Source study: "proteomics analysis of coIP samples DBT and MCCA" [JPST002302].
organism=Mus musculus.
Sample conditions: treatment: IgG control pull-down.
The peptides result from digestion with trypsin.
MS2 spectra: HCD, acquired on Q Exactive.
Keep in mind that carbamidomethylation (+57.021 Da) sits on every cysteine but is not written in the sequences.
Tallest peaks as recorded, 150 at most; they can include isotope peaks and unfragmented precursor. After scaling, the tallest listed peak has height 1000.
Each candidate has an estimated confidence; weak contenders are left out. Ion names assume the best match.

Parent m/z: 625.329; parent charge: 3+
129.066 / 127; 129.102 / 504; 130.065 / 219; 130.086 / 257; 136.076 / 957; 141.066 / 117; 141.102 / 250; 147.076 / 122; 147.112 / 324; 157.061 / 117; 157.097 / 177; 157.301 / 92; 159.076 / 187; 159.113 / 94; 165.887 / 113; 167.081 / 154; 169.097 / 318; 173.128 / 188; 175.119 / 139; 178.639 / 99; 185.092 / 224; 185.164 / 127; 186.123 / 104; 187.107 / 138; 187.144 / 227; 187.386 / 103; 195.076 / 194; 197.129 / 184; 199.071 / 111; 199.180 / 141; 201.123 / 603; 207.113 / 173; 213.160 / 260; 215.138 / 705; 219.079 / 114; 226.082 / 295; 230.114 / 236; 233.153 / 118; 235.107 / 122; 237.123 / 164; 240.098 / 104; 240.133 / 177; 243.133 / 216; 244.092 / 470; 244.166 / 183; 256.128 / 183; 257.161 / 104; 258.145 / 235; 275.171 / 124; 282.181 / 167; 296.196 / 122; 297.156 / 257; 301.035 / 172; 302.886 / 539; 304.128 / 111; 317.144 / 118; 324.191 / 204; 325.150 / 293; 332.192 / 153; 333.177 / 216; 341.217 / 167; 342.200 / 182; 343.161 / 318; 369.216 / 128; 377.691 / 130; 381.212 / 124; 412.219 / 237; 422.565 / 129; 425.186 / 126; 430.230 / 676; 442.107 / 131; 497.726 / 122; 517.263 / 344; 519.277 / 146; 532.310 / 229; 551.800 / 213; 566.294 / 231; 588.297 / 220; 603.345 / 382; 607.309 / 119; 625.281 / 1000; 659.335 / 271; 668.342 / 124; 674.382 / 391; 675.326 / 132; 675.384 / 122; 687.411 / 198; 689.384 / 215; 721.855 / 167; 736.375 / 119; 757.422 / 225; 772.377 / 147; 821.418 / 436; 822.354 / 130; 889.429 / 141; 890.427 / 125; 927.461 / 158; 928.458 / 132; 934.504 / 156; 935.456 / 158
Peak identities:
- 147.112: y(1) +K
- 275.171: y(2) +Q
- 332.192: y(3) +G
- 532.310: y(5) +SL
- 603.345: y(6) +A
- 674.382: y(7) +A
- 821.418: y(8) +M[Oxidation]
- 934.504: y(9) +I
- 551.800: y(11)++ +PA
- 244.092: b(2) +EN
- 343.161: b(3) +V
- 772.377: b(7)
- 129.102: y(1)-H2O
- 130.086: y(1)-NH3
- 257.161: y(2)-H2O
- 258.145: y(2)-NH3
- 757.422: y(8)-CH4SO
- 226.082: b(2)-H2O
- 325.150: b(3)-H2O
- 230.114: int(AAS)
- 256.128: int(SPA)
- 282.181: int(PAI)
- 317.144: int(TQS)
- 369.216: int(SPAI)
- 430.230: int(LTQS)
- 675.384: y(7) M+1
Rank 1: ENVLTQSPAIM[Oxidation]AASLGQK 0.99
Molecular formula: C79H136N22O28S
Intensity explained: 31%
Backbone bonds with an ion: 11 of 17
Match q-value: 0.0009
Order taken from the database: E1-N2, L4-S7, P8-A9, S14-L15